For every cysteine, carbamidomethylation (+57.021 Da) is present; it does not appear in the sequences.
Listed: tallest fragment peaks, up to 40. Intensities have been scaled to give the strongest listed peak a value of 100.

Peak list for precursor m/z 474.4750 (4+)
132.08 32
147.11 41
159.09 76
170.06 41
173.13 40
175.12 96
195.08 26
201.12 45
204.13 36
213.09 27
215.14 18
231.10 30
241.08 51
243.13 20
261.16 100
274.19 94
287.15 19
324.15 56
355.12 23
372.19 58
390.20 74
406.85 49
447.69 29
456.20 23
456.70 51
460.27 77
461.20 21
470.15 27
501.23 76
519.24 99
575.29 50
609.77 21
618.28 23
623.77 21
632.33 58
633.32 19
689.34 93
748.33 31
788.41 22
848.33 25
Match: WHHEEEKMGVLEEGGK
Posterior probability: 0.99
Calculated monoisotopic mass: 1893.8679 Da; Precursor mass error: +1.6 ppm; Explained intensity: 44%; Taxon: Homo sapiens
Interpreted peaks: 147.11 -> y1+ | 159.09 -> immonium W | 204.13 -> y2+ | 215.14 -> internal-LE-CO | 243.13 -> internal-LE | 261.16 -> y3+ | 324.15 -> b2+ | 372.19 -> y4-H2O+ | 390.20 -> y4+ | 461.20 -> b3+ | 501.23 -> y5-H2O+ | 519.24 -> y5+ | 623.77 -> b10-NH3++ | 632.33 -> y6+ | 788.41 -> y8+ | 848.33 -> b6+

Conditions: Species of origin: Homo sapiens. The sample: strain: LoVo. Protein cleavage by trypsin. Acquired with HCD fragmentation.